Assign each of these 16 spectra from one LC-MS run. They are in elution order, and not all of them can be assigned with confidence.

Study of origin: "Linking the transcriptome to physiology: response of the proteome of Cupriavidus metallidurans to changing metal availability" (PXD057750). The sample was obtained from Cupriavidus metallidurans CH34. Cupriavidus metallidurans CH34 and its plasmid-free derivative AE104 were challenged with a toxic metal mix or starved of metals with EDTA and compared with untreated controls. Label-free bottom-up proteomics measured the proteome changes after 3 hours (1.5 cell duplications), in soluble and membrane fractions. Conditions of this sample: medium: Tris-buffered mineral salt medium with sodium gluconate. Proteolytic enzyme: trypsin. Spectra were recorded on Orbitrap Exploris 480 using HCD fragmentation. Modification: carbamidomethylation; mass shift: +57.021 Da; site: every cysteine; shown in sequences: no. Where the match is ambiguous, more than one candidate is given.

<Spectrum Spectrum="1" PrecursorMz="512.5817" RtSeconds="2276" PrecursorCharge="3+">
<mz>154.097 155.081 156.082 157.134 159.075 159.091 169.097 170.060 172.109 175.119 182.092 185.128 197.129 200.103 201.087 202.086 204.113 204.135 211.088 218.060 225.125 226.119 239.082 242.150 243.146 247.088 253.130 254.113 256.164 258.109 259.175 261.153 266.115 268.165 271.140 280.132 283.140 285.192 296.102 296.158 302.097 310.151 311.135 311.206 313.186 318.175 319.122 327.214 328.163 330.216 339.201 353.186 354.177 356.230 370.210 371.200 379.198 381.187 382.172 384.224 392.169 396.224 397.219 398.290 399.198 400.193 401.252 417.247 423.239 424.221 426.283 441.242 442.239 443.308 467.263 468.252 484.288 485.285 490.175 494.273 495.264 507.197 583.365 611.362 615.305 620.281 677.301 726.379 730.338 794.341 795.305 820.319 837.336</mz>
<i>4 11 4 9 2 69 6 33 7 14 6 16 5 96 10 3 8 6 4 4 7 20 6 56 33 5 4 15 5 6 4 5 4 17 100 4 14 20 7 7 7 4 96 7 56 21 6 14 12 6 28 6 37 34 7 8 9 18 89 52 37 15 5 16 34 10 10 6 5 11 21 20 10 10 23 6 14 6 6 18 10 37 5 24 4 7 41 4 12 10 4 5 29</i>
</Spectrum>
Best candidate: RGIVQGMDDM(ox)VGGGK
Confidence in the match: 80%
Alternatives: RGIVQGM(ox)DDMVGGGK (10%)
Protein match: Elongation factor G 1 (fusA1, Q1LI29)
Peak assignments for the first candidate: y2 = 204.135 | y3-18 = 243.146 | y3 = 261.153 | y4 = 318.175 | b3 = 327.214 | a4 = 398.290 | y5 = 417.247 | b4 = 426.283 | a6 = 583.365 | b6 = 611.362 | y8-64 = 730.338 | y8 = 794.341

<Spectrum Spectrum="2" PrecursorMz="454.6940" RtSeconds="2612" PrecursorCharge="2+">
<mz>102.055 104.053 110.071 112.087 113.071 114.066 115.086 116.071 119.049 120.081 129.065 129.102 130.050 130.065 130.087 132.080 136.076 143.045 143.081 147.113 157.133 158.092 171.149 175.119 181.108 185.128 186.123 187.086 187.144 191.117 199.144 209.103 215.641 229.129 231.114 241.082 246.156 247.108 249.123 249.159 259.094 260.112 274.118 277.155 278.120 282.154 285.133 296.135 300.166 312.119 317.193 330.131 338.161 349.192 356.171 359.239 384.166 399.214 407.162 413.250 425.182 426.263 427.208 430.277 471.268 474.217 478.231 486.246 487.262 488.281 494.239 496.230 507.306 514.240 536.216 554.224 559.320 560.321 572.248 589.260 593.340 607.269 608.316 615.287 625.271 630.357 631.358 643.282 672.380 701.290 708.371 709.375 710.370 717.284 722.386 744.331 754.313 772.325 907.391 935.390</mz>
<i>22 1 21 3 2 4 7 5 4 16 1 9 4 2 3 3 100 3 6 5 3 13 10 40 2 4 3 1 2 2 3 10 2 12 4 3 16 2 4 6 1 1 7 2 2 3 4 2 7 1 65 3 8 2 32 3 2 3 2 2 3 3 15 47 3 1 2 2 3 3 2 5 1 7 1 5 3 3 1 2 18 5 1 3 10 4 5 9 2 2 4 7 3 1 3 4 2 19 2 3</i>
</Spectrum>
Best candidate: DWEEAMK
Confidence in the match: 90%
Alternatives: n/a
Cleavages seen: 4 of 6; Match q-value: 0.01; Protein match: Carboxymethylenebutenolidase (Dienelactone) hydrolase (DLH) (Rmet_3645, Q1LH59)
Peak assignments: imm(E) = 102.055 | imm(M) = 104.053 | y1-18 = 129.102 | y1-17 = 130.087 | y1 = 147.113 | a2 = 274.118 | y3 = 349.192 | y4 = 478.231 | y5-18 = 589.260 | y5 = 607.269
Another precursor seems to contribute: AFHASEEYLAAR [z=3] - y1 = 175.119 | y2 = 246.156 | y3 = 317.193 | b3 = 356.171 | b4 = 427.208 | y4 = 430.277 | b5 = 514.240 | y5 = 593.340 | b6 = 643.282 | y6 = 722.386 | b7 = 772.325 | b8 = 935.390

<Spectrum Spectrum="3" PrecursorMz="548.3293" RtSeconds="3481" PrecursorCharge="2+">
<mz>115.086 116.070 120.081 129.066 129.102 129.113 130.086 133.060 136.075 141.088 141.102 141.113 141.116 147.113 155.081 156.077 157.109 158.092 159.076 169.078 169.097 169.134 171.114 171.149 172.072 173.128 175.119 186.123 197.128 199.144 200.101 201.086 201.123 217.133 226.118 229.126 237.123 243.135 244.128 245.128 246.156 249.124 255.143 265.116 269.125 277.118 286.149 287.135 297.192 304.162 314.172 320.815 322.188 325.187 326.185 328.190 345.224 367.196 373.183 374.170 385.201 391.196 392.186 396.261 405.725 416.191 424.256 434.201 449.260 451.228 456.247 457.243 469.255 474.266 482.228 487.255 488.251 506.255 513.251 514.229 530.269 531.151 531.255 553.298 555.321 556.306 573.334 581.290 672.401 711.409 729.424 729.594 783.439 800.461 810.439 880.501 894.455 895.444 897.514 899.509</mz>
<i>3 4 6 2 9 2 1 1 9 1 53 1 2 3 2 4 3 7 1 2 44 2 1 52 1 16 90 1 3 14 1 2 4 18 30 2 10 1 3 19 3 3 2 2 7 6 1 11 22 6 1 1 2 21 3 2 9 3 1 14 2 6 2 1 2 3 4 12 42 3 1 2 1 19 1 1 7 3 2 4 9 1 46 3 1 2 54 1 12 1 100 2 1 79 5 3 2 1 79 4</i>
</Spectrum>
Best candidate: VVPAGVVEVAR
Confidence in the match: 99%
Alternatives: n/a
Cleavages seen: 9 of 10; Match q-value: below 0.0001; Protein match: Uncharacterized protein (Rmet_3421, Q1LHT3)
Peak assignments: int(AG) = 129.066 | imm(R) = 129.113 | int(PA-28) = 141.102 | y1-18 = 157.109 | y1-17 = 158.092 | int(PA) = 169.097 | int(VP-28) = 169.134 | int(VA) = 171.114 | a2 = 171.149 | y1 = 175.119 | int(VP) = 197.128 | b2 = 199.144 | int(PAG) = 226.118 | y2 = 246.156 | int(VPAG) = 325.187 | y6-17(2+) = 328.190 | y3 = 345.224 | a5 = 396.261 | b5 = 424.256 | y9(2+) = 449.260 | y4-17 = 457.243 | y4 = 474.266 | int(PAGVVE) = 553.298 | y5-18 = 555.321 | y5-17 = 556.306 | y5 = 573.334 | y6 = 672.401 | y7-18 = 711.409 | y7 = 729.424 | y8-17 = 783.439 | y8 = 800.461 | y9 = 897.514

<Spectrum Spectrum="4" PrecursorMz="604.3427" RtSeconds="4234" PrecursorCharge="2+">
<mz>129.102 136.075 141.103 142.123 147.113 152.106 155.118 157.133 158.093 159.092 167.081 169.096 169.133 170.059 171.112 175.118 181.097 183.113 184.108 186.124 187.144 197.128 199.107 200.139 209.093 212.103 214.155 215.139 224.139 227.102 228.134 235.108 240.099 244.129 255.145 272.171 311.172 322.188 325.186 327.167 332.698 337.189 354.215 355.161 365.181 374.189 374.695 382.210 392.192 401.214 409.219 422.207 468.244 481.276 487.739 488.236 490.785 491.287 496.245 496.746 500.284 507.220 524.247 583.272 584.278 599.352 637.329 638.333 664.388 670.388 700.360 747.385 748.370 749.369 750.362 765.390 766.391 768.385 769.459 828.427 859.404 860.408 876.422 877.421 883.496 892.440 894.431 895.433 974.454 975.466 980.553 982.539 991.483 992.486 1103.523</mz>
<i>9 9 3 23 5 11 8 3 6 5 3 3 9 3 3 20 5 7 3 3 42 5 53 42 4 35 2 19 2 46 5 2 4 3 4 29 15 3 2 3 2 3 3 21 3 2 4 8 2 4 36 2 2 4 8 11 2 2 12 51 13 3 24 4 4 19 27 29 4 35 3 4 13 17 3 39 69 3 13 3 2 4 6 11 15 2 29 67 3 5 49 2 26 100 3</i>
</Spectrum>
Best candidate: NLPNVAVVEPR
Confidence in the match: 99%
Alternatives: n/a
Cleavages seen: 9 of 10; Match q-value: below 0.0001; Protein match: Large ribosomal subunit protein uL4 (rplD, Q1LI38)
Peak assignments: y1-17 = 158.093 | y1 = 175.118 | a2 = 200.139 | b2 = 228.134 | y2-17 = 255.145 | y2 = 272.171 | int(PNV) = 311.172 | b3 = 325.186 | int(PNVA) = 382.210 | y3 = 401.214 | b4-17 = 422.207 | int(PNVAV) = 481.276 | y9(2+) = 490.785 | y9(2+)+i = 491.287 | y4 = 500.284 | y5 = 599.352 | y6 = 670.388 | y7 = 769.459 | y8 = 883.496 | y9 = 980.553
Another precursor seems to contribute: LTPEQLDSFR [z=2] - b2 = 215.139 | y2 = 322.188 | y3 = 409.219 | y4 = 524.247 | y5 = 637.329 | y6 = 765.390 | y7 = 894.431 | y8 = 991.483

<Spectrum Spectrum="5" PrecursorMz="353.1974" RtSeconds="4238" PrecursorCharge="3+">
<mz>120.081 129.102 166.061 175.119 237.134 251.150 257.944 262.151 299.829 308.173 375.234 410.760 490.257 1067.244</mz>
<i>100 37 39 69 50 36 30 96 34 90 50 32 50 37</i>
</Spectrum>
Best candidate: AVHLFDLSR
Confidence in the match: 99%
Alternatives: n/a
Cleavages seen: 5 of 8; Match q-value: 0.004; Protein match: Ornithine cyclodeaminase (OCD) (ocd, Q1LPC4)
Peak assignments: imm(F) = 120.081 | y1 = 175.119 | int(VH) = 237.134 | int(HL) = 251.150 | y2 = 262.151 | b3 = 308.173 | y3 = 375.234 | y4 = 490.257

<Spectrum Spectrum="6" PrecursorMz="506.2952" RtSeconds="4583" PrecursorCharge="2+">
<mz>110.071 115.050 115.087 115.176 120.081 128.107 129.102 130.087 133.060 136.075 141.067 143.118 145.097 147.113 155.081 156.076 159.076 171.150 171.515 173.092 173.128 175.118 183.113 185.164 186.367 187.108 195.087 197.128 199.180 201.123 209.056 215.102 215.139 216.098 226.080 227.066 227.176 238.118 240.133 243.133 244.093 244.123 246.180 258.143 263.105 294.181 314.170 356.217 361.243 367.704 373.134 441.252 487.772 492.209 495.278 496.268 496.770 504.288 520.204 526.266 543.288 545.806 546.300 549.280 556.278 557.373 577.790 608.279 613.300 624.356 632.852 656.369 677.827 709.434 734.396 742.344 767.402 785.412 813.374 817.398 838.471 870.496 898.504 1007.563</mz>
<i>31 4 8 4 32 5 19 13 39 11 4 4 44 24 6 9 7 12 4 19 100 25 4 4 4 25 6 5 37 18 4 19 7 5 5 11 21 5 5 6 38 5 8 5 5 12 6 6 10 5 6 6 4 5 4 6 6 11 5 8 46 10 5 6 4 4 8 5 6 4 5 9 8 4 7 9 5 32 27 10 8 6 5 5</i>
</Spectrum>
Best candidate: IIEIPGVDR
Confidence in the match: 98%
Alternatives: n/a
Cleavages seen: 5 of 8; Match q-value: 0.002; Protein match: Alanine--tRNA ligase (Rmet_2509, Q1LKE0)
Peak assignments: y1 = 175.118 | a2 = 199.180 | b2 = 227.176 | b3 = 356.217 | y5-17 = 526.266 | y5 = 543.288 | y6 = 656.369 | y7-18 = 767.402 | y7 = 785.412 | y8 = 898.504

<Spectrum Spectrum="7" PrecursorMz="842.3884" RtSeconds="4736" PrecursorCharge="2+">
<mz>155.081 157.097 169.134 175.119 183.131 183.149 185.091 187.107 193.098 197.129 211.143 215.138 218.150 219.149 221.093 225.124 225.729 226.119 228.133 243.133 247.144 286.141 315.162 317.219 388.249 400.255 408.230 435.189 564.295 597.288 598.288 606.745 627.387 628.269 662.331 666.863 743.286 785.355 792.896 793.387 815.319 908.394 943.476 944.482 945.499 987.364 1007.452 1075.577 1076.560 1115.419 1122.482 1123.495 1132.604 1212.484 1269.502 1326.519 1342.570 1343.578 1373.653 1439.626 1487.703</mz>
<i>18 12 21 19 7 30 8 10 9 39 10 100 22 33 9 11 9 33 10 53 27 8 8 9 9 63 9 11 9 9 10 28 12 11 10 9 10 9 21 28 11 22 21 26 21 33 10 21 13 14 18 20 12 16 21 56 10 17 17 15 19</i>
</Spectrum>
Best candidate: EIVGYDVDMCNAVAK
Confidence in the match: 99%
Alternatives: n/a
Cleavages seen: 9 of 14; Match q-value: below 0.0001; Protein match: Amino-acid-binding periplasmic abc transporter protein (Rmet_0690, Q1LQK0)
Peak assignments: a2 = 215.138 | y2 = 218.150 | b2-18 = 225.124 | b2 = 243.133 | y3 = 317.219 | y4 = 388.249 | int(VGYD) = 435.189 | y6 = 662.331 | y8 = 908.394 | y9 = 1007.452 | y10 = 1122.482 | y10+i = 1123.495 | y12 = 1342.570

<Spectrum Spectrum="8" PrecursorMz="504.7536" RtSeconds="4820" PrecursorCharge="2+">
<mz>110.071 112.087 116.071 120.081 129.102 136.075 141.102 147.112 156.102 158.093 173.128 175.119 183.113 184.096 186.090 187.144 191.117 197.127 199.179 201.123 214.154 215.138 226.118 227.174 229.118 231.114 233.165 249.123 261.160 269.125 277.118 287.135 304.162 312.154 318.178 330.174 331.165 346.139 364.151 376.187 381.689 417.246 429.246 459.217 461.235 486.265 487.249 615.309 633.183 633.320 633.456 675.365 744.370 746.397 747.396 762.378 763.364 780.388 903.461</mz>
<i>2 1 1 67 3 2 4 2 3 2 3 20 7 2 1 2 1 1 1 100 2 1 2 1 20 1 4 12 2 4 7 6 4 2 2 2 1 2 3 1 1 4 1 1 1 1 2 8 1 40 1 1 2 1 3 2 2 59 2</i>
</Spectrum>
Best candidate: DLFESIER
Confidence in the match: 98%
Alternatives: n/a
Cleavages seen: 5 of 7; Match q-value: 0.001; Protein match: catalase (katA, Q1LBL8)
Peak assignments: imm(R-17) = 112.087 | imm(F) = 120.081 | y1-17 = 158.093 | y1 = 175.119 | a2 = 201.123 | b2 = 229.118 | int(LF-28) = 233.165 | int(FE-28) = 249.123 | int(LF) = 261.160 | int(FE) = 277.118 | y2-17 = 287.135 | y2 = 304.162 | int(FES-18) = 346.139 | int(FES) = 364.151 | b3 = 376.187 | y6-18(2+) = 381.689 | y3 = 417.246 | y4-18 = 486.265 | y4-17 = 487.249 | y5-18 = 615.309 | y5 = 633.320 | y6-18 = 762.378 | y6-17 = 763.364 | y6 = 780.388

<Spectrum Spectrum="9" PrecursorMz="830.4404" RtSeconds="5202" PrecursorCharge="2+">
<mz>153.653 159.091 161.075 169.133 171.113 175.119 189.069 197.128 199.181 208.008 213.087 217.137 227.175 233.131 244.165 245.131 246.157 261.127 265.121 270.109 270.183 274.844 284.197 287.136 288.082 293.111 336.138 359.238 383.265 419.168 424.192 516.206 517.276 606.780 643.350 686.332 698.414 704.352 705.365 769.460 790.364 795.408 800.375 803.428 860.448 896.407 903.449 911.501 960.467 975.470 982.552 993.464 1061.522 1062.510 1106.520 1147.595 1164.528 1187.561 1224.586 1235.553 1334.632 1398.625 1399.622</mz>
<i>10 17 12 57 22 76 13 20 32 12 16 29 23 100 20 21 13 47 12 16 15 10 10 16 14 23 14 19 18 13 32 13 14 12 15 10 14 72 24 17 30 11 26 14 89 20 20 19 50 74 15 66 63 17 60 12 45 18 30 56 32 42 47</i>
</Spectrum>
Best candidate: LIVGLGNPGAEYEATR
Confidence in the match: 90%
Alternatives: n/a
Cleavages seen: 7 of 15; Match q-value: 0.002; Protein match: Peptidyl-tRNA hydrolase (pth, Q1LRQ3)
Peak assignments: y1 = 175.119 | a2 = 199.181 | b2 = 227.175 | int(IVG) = 270.183 | b4 = 383.265 | y8 = 896.407 | y9 = 993.464 | y11 = 1164.528 | y13 = 1334.632
Another precursor seems to contribute: M(ox)LYEMDGVSEELAR [z=2] - y2 = 246.157 | b2 = 261.127 | y3 = 359.238 | b3 = 424.192 | y6 = 704.352 | y7 = 803.428 | y8 = 860.448 | y9 = 975.470 | y10 = 1106.520 | y11 = 1235.553 | y12 = 1398.625

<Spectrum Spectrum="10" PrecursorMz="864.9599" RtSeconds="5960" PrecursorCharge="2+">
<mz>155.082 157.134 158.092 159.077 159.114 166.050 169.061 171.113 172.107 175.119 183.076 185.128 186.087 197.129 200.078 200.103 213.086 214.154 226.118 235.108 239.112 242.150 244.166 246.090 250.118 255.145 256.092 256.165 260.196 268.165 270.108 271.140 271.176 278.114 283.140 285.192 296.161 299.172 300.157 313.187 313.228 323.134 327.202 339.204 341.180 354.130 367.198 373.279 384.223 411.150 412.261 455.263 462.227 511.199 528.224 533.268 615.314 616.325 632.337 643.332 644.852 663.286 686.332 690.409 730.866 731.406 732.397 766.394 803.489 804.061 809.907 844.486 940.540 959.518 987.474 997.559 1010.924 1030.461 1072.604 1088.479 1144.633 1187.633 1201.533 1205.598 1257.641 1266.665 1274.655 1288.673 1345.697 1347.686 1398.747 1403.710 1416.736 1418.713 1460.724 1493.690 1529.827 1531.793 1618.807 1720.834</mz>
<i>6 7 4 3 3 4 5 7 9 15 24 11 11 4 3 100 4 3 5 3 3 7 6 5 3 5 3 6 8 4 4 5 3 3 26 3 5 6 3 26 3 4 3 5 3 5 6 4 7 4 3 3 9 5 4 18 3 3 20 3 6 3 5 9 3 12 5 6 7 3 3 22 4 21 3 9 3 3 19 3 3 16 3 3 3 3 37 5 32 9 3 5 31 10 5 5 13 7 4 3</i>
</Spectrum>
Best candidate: AQIAASDLDLVVAGTER
Confidence in the match: 99%
Alternatives: n/a
Cleavages seen: 13 of 16; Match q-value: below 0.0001; Protein match: Polyribonucleotide nucleotidyltransferase (pnp, Q1LPW7)
Peak assignments: int(IA-28) = 157.134 | y1-17 = 158.092 | int(AS) = 159.077 | int(VA) = 171.113 | a2 = 172.107 | y1 = 175.119 | b2-17 = 183.076 | int(IA) = 185.128 | b2 = 200.103 | int(QI-28) = 214.154 | int(QI) = 242.150 | int(IAA) = 256.165 | a3 = 285.192 | b3-17 = 296.161 | b3 = 313.187 | int(VVAG) = 327.202 | b4-17 = 367.198 | b4 = 384.223 | b5 = 455.263 | y4 = 462.227 | y5 = 533.268 | y6-17 = 615.314 | y6 = 632.337 | y7 = 731.406 | y8 = 844.486 | y9 = 959.518 | y10 = 1072.604 | y11 = 1187.633 | y12-17 = 1257.641 | y12 = 1274.655 | y13 = 1345.697 | y14 = 1416.736 | y15 = 1529.827

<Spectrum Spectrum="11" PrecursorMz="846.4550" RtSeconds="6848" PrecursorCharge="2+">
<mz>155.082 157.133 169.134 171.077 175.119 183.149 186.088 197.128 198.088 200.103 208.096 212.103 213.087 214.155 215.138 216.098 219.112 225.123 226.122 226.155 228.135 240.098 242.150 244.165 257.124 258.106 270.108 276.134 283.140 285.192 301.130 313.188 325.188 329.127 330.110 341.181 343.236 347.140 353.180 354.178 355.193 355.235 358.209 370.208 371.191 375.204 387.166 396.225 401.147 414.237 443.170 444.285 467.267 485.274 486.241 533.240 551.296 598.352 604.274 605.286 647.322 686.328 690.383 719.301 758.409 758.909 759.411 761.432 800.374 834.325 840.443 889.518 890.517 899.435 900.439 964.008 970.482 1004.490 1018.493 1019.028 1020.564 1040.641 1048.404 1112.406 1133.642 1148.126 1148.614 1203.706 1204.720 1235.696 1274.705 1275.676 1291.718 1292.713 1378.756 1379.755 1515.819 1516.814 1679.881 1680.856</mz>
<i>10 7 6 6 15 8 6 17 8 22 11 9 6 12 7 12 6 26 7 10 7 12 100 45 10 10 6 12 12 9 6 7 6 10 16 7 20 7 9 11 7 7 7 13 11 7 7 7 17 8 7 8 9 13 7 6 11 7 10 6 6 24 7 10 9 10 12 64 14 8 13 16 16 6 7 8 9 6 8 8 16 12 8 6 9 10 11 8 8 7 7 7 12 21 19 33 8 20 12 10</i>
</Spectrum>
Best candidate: QSMAAYGAEIILTPVK
Confidence in the match: 85%
Alternatives: n/a
Cleavages seen: 6 of 15; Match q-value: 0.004; Protein match: Cysteine synthase (cysM, Q1LQF9)
Peak assignments: b2-18 = 198.088 | b2 = 216.098 | b3-18 = 329.127 | b3-17 = 330.110 | y3 = 343.236 | b3 = 347.140 | b4-17 = 401.147 | y4 = 444.285 | y10 = 1040.641 | y11 = 1203.706
Another precursor seems to contribute: AAPDGYTIGISTVSTMAVNPACNPK [z=3] - y2 = 244.165 | y3 = 358.209 | y6 = 686.328 | y7 = 800.374 | y9 = 970.482

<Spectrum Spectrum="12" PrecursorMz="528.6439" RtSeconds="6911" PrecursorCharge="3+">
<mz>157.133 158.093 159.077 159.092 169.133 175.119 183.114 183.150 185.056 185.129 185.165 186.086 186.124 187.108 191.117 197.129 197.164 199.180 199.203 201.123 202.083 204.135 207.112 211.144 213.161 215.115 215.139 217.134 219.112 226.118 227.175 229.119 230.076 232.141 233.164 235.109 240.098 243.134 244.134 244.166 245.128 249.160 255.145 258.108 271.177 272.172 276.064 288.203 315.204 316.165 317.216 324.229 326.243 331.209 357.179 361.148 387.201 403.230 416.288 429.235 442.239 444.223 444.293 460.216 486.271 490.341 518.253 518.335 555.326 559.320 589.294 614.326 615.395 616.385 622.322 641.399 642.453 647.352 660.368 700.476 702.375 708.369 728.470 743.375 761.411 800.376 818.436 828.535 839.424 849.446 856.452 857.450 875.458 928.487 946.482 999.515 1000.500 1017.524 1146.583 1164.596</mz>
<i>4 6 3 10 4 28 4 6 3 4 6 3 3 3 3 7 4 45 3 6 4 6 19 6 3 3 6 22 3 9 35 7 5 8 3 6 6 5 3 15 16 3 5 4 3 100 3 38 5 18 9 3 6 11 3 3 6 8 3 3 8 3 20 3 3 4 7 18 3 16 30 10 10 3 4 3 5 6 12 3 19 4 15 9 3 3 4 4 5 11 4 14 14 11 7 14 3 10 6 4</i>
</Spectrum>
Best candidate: KLYIPILEQVDPR
Confidence in the match: 99%
Alternatives: n/a
Cleavages seen: 9 of 12; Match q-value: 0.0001; Protein match: Ribonuclease 3 (rnc, Q1LKN1)
Peak assignments: y1-17 = 158.093 | y1 = 175.119 | y2-17 = 255.145 | y2 = 272.172 | int(IPI) = 324.229 | int(EQV) = 357.179 | y3 = 387.201 | y4 = 486.271 | a4 = 490.341 | b4 = 518.335 | y5 = 614.326 | b5 = 615.395 | a6 = 700.476 | b6 = 728.470 | y6 = 743.375 | y7-17 = 839.424 | y7 = 856.452
Another precursor seems to contribute: AYGSVEQFLADDLR [z=3] - b2 = 235.109 | y2 = 288.203 | y3 = 403.230 | y5 = 589.294 | y6 = 702.375 | y7 = 849.446

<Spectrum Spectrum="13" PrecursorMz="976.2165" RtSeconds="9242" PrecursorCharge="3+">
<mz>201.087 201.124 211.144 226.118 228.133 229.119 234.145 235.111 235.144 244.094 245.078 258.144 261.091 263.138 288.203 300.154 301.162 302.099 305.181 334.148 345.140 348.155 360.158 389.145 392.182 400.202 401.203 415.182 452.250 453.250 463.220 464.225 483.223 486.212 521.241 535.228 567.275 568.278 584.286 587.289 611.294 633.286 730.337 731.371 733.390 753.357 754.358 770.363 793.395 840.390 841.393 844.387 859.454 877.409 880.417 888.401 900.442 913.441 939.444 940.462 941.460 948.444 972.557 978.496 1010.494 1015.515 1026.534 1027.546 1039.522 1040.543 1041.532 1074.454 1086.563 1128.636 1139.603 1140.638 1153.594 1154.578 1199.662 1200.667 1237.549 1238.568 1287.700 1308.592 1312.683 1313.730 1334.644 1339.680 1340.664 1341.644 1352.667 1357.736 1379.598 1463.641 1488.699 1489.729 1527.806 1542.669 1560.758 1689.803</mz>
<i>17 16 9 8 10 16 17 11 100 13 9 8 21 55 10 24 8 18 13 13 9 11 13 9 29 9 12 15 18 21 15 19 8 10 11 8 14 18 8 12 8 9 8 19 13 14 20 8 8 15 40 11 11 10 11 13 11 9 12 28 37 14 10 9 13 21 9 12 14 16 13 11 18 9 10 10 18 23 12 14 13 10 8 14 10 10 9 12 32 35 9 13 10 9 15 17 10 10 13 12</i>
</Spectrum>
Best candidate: KLAEVIEGADIFLGLSAAGVLKPEMVQK
Confidence in the match: 90%
Alternatives: n/a
Cleavages seen: 8 of 27; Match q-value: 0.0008; Protein match: Fused malic enzyme oxidoreductase phosphotransacetylase (maeB1, Q1LIV8)
Peak assignments: y2-17 = 258.144 | y6 = 731.371 | y7 = 859.454 | y8 = 972.557 | b10 = 1026.534 | b10+i = 1027.546 | y10 = 1128.636 | b11 = 1139.603 | y11 = 1199.662 | y11+i = 1200.667 | y13 = 1357.736

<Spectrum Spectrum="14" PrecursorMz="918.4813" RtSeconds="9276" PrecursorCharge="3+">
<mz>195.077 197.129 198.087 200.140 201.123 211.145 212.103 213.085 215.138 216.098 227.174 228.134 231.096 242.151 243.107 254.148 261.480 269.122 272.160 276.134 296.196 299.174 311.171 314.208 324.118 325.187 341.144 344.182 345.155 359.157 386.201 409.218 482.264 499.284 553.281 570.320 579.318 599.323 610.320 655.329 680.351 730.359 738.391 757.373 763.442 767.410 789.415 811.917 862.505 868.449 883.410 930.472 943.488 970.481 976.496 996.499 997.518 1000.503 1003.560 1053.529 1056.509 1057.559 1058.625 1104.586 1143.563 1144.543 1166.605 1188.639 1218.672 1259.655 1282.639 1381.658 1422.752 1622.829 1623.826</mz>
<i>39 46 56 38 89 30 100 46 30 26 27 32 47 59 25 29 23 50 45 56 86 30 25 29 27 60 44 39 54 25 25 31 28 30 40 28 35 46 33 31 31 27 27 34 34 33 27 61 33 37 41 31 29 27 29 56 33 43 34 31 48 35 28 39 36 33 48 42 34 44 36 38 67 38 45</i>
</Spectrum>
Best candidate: LAFIHPFDDPEVIAGQGTIAMEILR
Confidence in the match: 90%
Alternatives: n/a
Cleavages seen: 6 of 24; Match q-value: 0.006; Protein match: L-threonine dehydratase (ilvA, Q1LRI6)
Peak assignments: b15(2+) = 811.917 | y9 = 1003.560 | b9 = 1056.509 | y11 = 1188.639 | y12 = 1259.655 | b12 = 1381.658 | b15 = 1622.829 | b15+i = 1623.826

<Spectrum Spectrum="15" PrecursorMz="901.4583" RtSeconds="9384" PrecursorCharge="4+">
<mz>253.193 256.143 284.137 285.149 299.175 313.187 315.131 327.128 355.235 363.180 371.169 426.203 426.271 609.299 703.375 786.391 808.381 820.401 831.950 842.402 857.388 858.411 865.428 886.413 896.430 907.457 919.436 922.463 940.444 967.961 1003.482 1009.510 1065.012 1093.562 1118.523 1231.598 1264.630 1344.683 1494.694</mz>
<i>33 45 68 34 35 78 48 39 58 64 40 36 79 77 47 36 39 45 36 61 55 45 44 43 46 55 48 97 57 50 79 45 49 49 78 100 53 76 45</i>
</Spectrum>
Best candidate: LLQALQGVADVETHLLMSPAGVM(ox)NLQHELDMGR
Confidence in the match: 60%
Alternatives: n/a
Peak assignments: b3 = 355.235 | y3 = 363.180 | b4 = 426.271 | y15(2+) = 842.402 | y7 = 857.388 | y23(3+) = 865.428

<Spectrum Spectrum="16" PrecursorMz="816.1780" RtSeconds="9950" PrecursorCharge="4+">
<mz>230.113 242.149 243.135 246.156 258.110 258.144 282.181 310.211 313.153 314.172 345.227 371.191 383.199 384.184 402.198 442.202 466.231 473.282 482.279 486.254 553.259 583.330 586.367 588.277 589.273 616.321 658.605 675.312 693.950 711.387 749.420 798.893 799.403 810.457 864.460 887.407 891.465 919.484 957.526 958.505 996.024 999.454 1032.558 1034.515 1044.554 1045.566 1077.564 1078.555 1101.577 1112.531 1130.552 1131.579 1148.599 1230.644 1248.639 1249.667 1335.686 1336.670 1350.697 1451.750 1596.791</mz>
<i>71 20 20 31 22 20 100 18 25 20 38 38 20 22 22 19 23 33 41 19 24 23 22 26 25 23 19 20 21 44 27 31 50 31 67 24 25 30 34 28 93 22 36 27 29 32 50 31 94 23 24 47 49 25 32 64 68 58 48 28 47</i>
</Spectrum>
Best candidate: TQTAWSPDVATLPLALGGFSFGSFVQTHVAR
Confidence in the match: 90%
Alternatives: n/a
Cleavages seen: 17 of 30; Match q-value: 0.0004; Protein match: Hydrolase of the alpha/beta superfamily (Rmet_0226, Q1LRW4)
Peak assignments: b2 = 230.113 | int(ALG) = 242.149 | y2 = 246.156 | int(PLA) = 282.181 | b3-18 = 313.153 | y3 = 345.227 | b4-18 = 384.184 | b4 = 402.198 | y4 = 482.279 | y5 = 583.330 | b5 = 588.277 | y11-17(2+) = 616.321 | b6 = 675.312 | y6 = 711.387 | y15(2+) = 798.893 | y7 = 810.457 | y8 = 957.526 | y19(2+) = 996.024 | y9 = 1044.554 | y9+i = 1045.566 | y10 = 1101.577 | y11-18 = 1230.644 | y11 = 1248.639 | y12 = 1335.686 | y15 = 1596.791